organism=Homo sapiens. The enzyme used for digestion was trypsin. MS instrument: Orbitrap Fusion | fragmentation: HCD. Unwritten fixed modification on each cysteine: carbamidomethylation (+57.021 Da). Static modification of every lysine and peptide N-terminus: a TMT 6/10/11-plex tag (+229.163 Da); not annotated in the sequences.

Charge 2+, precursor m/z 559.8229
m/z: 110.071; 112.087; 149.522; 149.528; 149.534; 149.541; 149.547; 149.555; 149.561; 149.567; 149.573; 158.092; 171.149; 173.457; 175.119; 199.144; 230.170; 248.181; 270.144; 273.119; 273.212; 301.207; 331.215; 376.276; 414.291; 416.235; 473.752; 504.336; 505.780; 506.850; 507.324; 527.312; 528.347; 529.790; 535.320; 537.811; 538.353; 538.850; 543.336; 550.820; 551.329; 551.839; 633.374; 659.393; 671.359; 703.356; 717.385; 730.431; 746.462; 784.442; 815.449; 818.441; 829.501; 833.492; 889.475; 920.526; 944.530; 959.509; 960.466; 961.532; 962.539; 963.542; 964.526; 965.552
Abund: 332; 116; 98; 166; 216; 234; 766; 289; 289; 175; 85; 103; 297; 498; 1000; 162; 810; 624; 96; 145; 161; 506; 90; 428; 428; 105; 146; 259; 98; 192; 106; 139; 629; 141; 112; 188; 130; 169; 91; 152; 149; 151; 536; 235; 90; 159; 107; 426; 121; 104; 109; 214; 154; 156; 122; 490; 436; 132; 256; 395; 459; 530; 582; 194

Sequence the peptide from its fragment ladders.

The precursor at m/z 559.8229 with charge 2+ has a neutral mass of 1117.631 Da.

Take water plus a proton (19.018) as the start and read the y series from the C-terminus:
y1 175.119: +156.101 = R
y 717.385: +542.266 = an unread stretch
y 818.441: +101.056 = T
From the last y ion to the intact peptide (MH+): 300.20 = A with the terminal +229.16

b-ion ladder, read starting at the N-terminus, from a single proton (1.007):
b1 301.207: +300.200 = A with the terminal +229.16
b 659.393: +358.186 = an unread stretch
b 730.431: +71.038 = A
b 829.501: +99.070 = V
b 944.530: +115.029 = D
Difference between MH+ less water and the last b ion: 156.10 = R

Given the precursor mass, the b ion at 659.393 and the y ion at 717.385 break bonds that are 257.13 apart: a gap that may be A + W, or R + T (this step gives no order)

Result: AT[257.13 Da]AVDR, incomplete where a mass is shown.

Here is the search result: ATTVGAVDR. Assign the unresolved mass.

TVG accounts for the 257.13 gap (calc. 257.138).
Calculated mass 1117.629 Da; observed 1117.631 Da.

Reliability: almost certain
Peak labels:
| m/z | ion |
|---|---|
| 112.09 | imm. R-NH3 |
| 158.09 | y1-NH3 |
| 175.12 | y1 |
| 230.17 | intact tag |
| 273.12 | y2-NH3 |
| 273.21 | a1 |
| 301.21 | b1 |
| 550.82 | p-H2O++ |
| 659.39 | b5 |
| 717.39 | y7 |
| 730.43 | b6 |
| 818.44 | y8 |
| 829.50 | b7 |
| 944.53 | b8 |